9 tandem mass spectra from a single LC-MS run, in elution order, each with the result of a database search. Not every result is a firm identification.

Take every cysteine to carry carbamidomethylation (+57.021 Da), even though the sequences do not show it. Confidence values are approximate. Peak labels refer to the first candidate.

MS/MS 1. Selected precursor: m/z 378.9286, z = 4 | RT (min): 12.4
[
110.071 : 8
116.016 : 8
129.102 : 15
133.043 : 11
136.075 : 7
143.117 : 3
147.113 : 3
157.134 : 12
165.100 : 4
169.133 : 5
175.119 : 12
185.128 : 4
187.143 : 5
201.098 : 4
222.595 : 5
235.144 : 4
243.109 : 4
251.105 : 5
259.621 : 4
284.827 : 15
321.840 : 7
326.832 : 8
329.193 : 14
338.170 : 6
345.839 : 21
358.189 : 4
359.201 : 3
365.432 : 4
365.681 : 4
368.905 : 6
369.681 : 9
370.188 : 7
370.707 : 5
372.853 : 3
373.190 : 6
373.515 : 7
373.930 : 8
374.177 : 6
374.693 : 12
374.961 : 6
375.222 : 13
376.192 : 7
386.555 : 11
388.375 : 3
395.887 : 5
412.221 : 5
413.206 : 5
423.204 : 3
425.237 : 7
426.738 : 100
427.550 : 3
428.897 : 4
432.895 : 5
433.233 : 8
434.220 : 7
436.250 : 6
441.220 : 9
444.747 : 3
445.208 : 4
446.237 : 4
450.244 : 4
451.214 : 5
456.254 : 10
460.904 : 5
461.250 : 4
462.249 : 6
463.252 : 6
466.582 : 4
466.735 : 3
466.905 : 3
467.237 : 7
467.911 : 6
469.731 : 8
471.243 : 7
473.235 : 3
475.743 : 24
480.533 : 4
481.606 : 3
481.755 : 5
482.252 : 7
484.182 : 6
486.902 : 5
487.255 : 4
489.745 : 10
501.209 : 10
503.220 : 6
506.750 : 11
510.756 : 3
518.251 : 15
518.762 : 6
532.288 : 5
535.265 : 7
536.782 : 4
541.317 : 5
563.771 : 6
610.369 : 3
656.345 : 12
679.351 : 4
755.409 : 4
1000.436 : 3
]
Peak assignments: 175.119 y1+, 541.317 y4+, 656.345 y5+, 755.409 y6+, 426.738 y7++, 284.827 y7+++, 506.750 y8++, 338.170 y8+++, 535.265 y9++, 563.771 y10++, 376.192 y10+++, 501.209 b6+, 484.182 b6-NH3+, 243.109 internal-QGG, 110.071 immonium H, 133.043 immonium C(cam)
Sequence: SGNQGGCPVDKTHR, probability 0.99
Calculated monoisotopic mass: 1511.6899 Da; Explained intensity: 30%; Stretches of unproven order: S1-Q4, K11-H13

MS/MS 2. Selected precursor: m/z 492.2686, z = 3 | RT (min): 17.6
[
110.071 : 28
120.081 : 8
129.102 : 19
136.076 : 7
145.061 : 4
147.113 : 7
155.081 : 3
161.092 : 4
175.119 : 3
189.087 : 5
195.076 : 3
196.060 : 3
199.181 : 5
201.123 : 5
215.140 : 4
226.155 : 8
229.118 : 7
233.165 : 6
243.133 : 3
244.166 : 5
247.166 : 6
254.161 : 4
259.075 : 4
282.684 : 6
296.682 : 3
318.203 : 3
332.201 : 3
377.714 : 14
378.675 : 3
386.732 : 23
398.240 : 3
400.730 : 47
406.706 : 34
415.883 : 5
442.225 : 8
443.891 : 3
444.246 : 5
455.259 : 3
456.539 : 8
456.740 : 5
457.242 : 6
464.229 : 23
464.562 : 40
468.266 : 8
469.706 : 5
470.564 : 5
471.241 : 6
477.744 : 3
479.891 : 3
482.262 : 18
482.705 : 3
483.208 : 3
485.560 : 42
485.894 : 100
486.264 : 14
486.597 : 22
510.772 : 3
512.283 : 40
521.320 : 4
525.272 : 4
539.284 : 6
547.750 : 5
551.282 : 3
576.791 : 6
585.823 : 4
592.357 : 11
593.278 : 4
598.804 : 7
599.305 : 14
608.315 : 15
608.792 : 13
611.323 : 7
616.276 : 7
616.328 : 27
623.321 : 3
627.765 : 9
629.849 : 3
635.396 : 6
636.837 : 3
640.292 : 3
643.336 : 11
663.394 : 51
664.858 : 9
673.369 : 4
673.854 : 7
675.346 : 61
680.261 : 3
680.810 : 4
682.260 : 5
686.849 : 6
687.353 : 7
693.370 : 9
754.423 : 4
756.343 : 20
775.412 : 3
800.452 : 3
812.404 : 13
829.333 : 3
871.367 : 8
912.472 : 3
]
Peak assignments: 147.113 y1+, 244.166 y2+, 398.240 y4+, 455.259 y5+, 512.283 y6+, 675.346 y7+, 812.404 y8+, 406.706 y8++, 442.225 y9++, 477.744 y10++, 611.323 y13++, 254.161 b2+, 521.320 b5+, 592.357 b6+, 296.682 b6++, 663.394 b7+, 332.201 b7++, 800.452 b8+, 400.730 b8++, 482.262 b9++, 510.772 b10++, 539.284 b11++, 129.102 y1-H2O+, 226.155 y2-H2O+, 635.396 a7+, 486.264 prec-H2O+++, 486.597 prec-NH3+++, 155.081 internal-GP, 110.071 immonium H, 136.076 immonium Y
Sequence: PRGPIAAHYGGPGPK, probability 0.99
Calculated monoisotopic mass: 1473.7841 Da; Explained intensity: 42%; Stretches of unproven order: P1-R2, G3-I5, P12-G13

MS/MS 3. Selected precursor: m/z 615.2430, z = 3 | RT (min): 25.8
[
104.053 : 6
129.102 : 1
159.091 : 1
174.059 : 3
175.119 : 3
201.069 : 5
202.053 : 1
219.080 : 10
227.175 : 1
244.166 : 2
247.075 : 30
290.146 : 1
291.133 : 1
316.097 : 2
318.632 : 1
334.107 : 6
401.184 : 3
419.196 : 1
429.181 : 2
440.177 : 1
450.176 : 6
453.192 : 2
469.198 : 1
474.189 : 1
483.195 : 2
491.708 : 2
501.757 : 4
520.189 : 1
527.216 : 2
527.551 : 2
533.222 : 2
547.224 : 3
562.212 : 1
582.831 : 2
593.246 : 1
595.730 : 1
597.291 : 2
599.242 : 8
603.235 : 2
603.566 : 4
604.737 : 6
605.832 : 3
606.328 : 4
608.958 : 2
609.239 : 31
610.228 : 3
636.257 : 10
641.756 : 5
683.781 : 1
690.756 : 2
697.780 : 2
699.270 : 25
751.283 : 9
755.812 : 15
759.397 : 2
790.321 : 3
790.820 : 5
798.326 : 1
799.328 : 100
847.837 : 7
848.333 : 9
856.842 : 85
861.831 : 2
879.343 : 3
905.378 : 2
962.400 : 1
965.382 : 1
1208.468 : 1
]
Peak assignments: 175.119 y1+, 290.146 y2+, 450.176 y3+, 636.257 y4+, 318.632 y4++, 751.283 y5+, 879.343 y6+, 440.177 y6++, 520.189 y7++, 641.756 y9++, 699.270 y10++, 755.812 y11++, 799.328 y12++, 533.222 y12+++, 856.842 y13++, 247.075 b2+, 334.107 b3+, 562.212 b5+, 965.382 b8+, 483.195 b8++, 547.224 b9++, 1208.468 b10+, 604.737 b10++, 697.780 b11++, 690.756 y10-NH3++, 790.321 y12-H2O++, 790.820 y12-NH3++, 847.837 y13-H2O++, 848.333 y13-NH3++, 316.097 b3-H2O+, 429.181 b4-H2O+, 474.189 b8-H2O++, 595.730 b10-H2O++, 219.080 a2+, 609.239 prec-H2O+++, 104.053 immonium M, 159.091 immonium W
Sequence: MDSLDRSCQDWCDR, probability 0.99
Calculated monoisotopic mass: 1842.7084 Da; Explained intensity: 85%; Stretches of unproven order: R6-S7

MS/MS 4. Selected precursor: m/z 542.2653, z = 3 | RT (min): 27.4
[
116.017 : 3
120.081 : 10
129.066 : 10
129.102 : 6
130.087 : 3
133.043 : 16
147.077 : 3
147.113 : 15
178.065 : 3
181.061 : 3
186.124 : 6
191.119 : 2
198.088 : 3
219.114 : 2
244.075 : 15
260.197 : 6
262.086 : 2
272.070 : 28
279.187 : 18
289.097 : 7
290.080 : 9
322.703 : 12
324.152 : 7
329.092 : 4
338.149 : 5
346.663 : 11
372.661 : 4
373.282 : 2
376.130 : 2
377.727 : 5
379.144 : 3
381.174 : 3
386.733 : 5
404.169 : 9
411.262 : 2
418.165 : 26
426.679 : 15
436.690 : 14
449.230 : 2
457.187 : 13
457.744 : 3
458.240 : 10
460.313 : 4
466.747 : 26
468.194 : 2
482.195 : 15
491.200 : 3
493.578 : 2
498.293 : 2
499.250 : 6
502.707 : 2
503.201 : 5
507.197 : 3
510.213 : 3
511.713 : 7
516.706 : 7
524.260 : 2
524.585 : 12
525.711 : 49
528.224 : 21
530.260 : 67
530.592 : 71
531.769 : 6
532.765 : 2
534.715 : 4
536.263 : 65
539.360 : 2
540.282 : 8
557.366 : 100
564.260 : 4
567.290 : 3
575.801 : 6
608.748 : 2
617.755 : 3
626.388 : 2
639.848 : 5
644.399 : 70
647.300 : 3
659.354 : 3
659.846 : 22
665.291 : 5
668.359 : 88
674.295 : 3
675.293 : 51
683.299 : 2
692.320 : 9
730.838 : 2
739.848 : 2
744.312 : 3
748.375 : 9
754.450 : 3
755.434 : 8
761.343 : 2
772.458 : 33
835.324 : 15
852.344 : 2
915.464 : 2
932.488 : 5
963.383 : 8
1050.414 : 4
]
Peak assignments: 147.113 y1+, 260.197 y2+, 373.282 y3+, 460.313 y4+, 557.366 y5+, 279.187 y5++, 644.399 y6+, 322.703 y6++, 772.458 y7+, 386.733 y7++, 932.488 y8+, 466.747 y8++, 540.282 y9++, 575.801 y10++, 639.848 y11++, 668.359 y12++, 748.375 y13++, 499.250 y13+++, 290.080 b2+, 491.200 b8++, 534.715 b9++, 683.299 b12++, 739.848 b13++, 129.102 y1-H2O+, 130.087 y1-NH3+, 539.360 y5-H2O+, 626.388 y6-H2O+, 754.450 y7-H2O+, 755.434 y7-NH3+, 377.727 y7-H2O++, 915.464 y8-NH3+, 457.744 y8-H2O++, 531.769 y9-NH3++, 567.290 y10-NH3++, 659.354 y12-H2O++, 659.846 y12-NH3++, 272.070 b2-H2O+, 329.092 b3-H2O+, 457.187 b4-H2O+, 528.224 b5-H2O+, 675.293 b6-H2O+, 338.149 b6-H2O++, 835.324 b7-H2O+, 418.165 b7-H2O++, 963.383 b8-H2O+, 482.195 b8-H2O++, 1050.414 b9-H2O+, 525.711 b9-H2O++, 617.755 b11-H2O++, 674.295 b12-H2O++, 730.838 b13-H2O++, 262.086 a2+, 536.263 prec-H2O+++, 186.124 internal-GK, 191.119 internal-AF-CO, 219.114 internal-AF, 289.097 internal-CQ, 376.130 internal-CQS, 379.144 internal-AFC, 411.262 internal-PSLI, 120.081 immonium F, 133.043 immonium C(cam)
Sequence: ECGKAFCQSPSLIK, probability 0.99
Calculated monoisotopic mass: 1623.7749 Da; Explained intensity: 73%; Stretches of unproven order: none

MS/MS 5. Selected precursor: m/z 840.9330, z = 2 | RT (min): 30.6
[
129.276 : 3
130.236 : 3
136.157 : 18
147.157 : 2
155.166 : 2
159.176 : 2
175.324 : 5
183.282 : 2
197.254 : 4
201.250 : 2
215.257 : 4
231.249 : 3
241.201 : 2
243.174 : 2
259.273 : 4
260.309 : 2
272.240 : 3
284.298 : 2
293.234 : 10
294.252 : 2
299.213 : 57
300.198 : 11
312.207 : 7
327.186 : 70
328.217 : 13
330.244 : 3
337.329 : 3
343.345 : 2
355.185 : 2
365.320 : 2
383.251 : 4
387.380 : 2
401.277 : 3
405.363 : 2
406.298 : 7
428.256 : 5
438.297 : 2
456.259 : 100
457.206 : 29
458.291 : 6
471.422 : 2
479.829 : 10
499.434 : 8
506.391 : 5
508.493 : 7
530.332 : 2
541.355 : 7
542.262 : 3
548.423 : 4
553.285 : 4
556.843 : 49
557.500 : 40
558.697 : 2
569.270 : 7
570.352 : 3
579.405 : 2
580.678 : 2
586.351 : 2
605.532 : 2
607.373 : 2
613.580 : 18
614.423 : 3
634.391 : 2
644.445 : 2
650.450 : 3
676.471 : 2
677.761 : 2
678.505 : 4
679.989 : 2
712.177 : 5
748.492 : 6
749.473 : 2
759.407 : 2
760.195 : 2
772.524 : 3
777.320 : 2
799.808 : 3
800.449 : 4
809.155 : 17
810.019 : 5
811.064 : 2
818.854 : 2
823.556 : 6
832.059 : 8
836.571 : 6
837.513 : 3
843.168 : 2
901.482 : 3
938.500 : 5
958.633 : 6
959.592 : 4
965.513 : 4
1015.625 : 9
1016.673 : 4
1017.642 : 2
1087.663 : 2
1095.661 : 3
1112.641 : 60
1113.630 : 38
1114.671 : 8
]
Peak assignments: 759.407 y13++, 569.270 b4+
Sequence: YYEIPGPINKTTER, probability 0.60 / something else, probability 0.40

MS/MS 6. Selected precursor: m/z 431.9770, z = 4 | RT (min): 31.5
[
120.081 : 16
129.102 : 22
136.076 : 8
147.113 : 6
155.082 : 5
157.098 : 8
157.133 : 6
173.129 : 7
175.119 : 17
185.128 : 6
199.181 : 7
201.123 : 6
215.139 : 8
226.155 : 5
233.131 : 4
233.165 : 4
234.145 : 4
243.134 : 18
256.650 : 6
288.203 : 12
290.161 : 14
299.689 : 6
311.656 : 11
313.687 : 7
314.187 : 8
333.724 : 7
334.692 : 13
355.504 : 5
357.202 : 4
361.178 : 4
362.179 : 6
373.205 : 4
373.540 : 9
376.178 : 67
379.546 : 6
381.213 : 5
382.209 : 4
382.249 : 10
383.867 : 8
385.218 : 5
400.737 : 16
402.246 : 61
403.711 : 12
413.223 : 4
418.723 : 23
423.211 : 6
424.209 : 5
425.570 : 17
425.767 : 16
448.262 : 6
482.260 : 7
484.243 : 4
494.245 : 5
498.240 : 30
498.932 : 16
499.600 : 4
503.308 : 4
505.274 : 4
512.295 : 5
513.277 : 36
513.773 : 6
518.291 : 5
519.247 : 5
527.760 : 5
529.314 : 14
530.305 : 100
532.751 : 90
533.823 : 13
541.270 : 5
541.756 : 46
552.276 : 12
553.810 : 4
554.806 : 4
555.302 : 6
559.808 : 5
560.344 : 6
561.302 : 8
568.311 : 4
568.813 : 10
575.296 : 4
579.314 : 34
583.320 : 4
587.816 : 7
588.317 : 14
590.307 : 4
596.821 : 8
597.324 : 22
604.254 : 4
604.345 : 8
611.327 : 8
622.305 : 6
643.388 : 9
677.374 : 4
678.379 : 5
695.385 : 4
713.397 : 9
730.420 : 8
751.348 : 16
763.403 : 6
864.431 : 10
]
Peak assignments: 175.119 y1+, 288.203 y2+, 402.246 y3+, 530.305 y4+, 643.388 y5+, 730.420 y6+, 423.211 b3+, 494.245 b4+, 622.305 b5+, 311.656 b5++, 751.348 b6+, 376.178 b6++, 864.431 b7+, 498.240 b8++, 541.756 b9++, 385.218 y3-NH3+, 512.295 y4-H2O+, 513.277 y4-NH3+, 313.687 y5-NH3++, 713.397 y6-NH3+, 357.202 y6-NH3++, 424.209 b7-NH3++, 532.751 b9-H2O++, 173.129 internal-SL-CO, 201.123 internal-SL, 215.139 internal-EL-CO, 243.134 internal-EL
Sequence: REHAQELMSLQNLR, probability 0.99
Calculated monoisotopic mass: 1723.8788 Da; Explained intensity: 50%; Stretches of unproven order: R1-H3

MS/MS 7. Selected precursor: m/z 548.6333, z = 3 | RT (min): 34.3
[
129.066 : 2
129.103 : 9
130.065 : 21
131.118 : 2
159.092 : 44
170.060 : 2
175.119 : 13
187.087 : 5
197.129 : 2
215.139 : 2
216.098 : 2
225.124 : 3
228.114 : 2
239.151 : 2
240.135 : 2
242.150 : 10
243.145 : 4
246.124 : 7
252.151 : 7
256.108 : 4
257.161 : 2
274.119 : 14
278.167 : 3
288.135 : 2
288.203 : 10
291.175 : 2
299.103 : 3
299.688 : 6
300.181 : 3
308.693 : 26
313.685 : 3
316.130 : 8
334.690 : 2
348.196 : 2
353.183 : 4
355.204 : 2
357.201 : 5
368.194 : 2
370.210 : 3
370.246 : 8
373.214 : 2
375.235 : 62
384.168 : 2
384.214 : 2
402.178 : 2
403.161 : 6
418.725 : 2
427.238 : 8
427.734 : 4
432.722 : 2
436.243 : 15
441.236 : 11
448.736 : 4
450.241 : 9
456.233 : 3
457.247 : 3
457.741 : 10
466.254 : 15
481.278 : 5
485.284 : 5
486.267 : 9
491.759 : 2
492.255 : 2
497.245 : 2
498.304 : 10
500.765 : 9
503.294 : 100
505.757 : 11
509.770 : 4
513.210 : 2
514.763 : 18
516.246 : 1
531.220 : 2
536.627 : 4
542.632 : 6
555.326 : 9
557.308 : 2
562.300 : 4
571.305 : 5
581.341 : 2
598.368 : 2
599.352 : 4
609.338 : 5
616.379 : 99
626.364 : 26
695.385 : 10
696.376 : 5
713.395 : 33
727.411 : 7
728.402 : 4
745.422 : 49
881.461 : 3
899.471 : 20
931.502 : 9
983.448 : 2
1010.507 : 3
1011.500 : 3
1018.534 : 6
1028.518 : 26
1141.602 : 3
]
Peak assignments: 175.119 y1+, 288.203 y2+, 375.235 y3+, 503.294 y4+, 252.151 y4++, 616.379 y5+, 308.693 y5++, 745.422 y6+, 373.214 y6++, 931.502 y7+, 466.254 y7++, 1018.534 y8+, 509.770 y8++, 257.161 b2+, 370.246 b3+, 498.304 b4+, 555.326 b5+, 278.167 b5++, 626.364 b6+, 313.685 b6++, 713.395 b7+, 357.201 b7++, 899.471 b8+, 450.241 b8++, 1028.518 b9+, 514.763 b9++, 1141.602 b10+, 571.305 b10++, 485.284 y4-H2O+, 486.267 y4-NH3+, 243.145 y4-H2O++, 598.368 y5-H2O+, 599.352 y5-NH3+, 299.688 y5-H2O++, 300.181 y5-NH3++, 727.411 y6-H2O+, 728.402 y6-NH3+, 457.247 y7-H2O++, 457.741 y7-NH3++, 500.765 y8-H2O++, 239.151 b2-H2O+, 240.135 b2-NH3+, 481.278 b4-NH3+, 609.338 b6-NH3+, 695.385 b7-H2O+, 348.196 b7-H2O++, 881.461 b8-H2O+, 441.236 b8-H2O++, 1010.507 b9-H2O+, 1011.500 b9-NH3+, 505.757 b9-H2O++, 562.300 b10-H2O++, 542.632 prec-H2O+++, 129.066 internal-GA, 216.098 internal-QS, 242.150 internal-QL, 246.124 internal-SW-CO, 256.108 internal-SW-H2O, 274.119 internal-SW, 288.135 internal-WE-CO, 316.130 internal-WE, 370.210 internal-QLQ, 402.178 internal-GASW, 403.161 internal-SWE, 516.246 internal-SWEL, 159.092 immonium W
Sequence: KQLQGASWELQSLR, probability 0.99
Calculated monoisotopic mass: 1642.8791 Da; Explained intensity: 86%; Stretches of unproven order: K1-Q2

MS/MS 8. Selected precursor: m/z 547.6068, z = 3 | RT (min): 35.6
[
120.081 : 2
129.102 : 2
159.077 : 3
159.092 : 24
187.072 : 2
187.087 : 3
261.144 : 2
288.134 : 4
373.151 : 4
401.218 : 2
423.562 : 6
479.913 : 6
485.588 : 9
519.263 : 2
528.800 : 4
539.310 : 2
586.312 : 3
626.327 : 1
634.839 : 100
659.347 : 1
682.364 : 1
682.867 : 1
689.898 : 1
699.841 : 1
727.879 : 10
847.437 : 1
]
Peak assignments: 528.800 y9++, 586.312 y10++, 634.839 y11++, 423.562 y11+++, 727.879 y12++, 485.588 y12+++, 187.072 b2+, 373.151 b3+, 626.327 y11-NH3++, 159.077 a2+, 159.092 immonium W
Sequence: DAWPDEVLAQGQRR, probability 0.90
Calculated monoisotopic mass: 1639.8067 Da; Explained intensity: 84%; Stretches of unproven order: D1-A2, E6-R14

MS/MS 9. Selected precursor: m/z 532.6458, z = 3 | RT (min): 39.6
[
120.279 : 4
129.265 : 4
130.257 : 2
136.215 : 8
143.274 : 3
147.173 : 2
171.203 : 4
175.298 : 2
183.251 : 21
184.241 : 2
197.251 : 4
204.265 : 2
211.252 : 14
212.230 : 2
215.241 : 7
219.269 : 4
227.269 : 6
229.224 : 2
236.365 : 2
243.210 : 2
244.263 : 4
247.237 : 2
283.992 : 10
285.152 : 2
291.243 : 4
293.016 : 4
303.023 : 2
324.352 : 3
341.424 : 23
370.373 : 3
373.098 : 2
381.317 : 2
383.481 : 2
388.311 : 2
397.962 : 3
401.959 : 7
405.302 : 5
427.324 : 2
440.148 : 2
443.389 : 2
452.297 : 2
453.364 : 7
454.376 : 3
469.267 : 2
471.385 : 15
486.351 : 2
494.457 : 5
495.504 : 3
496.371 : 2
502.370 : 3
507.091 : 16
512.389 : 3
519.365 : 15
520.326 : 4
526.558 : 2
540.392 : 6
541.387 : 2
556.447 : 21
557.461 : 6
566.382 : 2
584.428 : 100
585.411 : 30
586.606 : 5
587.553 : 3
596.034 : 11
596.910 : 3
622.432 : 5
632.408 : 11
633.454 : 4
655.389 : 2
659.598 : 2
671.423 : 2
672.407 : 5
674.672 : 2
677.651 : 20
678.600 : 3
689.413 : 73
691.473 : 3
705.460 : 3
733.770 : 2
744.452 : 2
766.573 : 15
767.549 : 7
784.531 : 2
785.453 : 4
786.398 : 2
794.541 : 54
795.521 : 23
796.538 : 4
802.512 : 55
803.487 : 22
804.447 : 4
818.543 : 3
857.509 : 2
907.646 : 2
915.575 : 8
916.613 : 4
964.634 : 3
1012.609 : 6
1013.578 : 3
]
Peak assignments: no ion series assigned
Sequence: RNVTIPIIGLNNSGK, probability 0.60 / something else, probability 0.40

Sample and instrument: Sample details: run type: standard. Fragmented using HCD. Sample: chemically synthesised peptides.